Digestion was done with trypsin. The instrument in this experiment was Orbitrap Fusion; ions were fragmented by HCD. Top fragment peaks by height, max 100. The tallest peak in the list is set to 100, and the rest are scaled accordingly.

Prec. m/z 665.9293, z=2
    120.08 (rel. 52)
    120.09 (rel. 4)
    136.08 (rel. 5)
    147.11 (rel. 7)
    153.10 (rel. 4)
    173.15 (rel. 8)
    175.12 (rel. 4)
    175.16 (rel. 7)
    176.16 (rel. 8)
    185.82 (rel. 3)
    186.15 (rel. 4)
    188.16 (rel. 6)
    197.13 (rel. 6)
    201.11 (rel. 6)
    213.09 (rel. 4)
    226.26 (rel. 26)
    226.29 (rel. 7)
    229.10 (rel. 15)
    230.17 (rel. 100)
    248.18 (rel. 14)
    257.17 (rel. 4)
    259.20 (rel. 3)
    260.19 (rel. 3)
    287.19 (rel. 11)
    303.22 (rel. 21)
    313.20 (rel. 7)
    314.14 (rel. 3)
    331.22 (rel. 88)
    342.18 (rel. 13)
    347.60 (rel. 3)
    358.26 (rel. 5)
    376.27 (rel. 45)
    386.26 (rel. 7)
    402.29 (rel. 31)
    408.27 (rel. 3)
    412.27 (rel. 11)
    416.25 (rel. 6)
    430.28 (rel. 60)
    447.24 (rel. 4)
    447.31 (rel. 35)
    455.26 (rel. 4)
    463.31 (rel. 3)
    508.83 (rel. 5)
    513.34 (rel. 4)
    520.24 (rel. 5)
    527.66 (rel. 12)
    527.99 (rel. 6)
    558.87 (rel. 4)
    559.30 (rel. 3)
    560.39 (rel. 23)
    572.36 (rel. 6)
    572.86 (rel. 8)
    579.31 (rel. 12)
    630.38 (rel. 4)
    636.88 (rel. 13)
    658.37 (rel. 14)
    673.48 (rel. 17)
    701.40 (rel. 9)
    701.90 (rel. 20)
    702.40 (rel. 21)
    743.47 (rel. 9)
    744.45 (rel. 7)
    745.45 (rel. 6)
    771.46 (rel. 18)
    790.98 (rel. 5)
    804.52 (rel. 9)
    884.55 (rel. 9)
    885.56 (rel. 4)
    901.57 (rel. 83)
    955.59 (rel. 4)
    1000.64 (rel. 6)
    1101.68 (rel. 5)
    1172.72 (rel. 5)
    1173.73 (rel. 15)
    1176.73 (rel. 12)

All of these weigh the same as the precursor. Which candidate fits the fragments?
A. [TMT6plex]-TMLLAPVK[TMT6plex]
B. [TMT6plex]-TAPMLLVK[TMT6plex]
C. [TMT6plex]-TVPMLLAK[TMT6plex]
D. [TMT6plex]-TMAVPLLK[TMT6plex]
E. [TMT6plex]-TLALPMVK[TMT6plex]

C

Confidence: very high, 99%
Peak assignments: 230.17 = intact tag | 331.22 = b1 | 901.57 = y6 | 430.28 = b2 | 376.27 = y1 | 447.31 = y2 | 402.29 = a2 | 560.39 = y3 | 303.22 = a1 | 771.46 = b5 | 673.48 = y4 | 229.10 = int(PM) | 658.37 = b4 | 342.18 = int(PML) | 412.27 = b2-H2O | 884.55 = b6 | 743.47 = a5 | 804.52 = y5 | 201.11 = int(PM-CO) | 197.13 = int(VP) | 1000.64 = y7 | 358.26 = y1-H2O | 630.38 = a4 | 955.59 = b7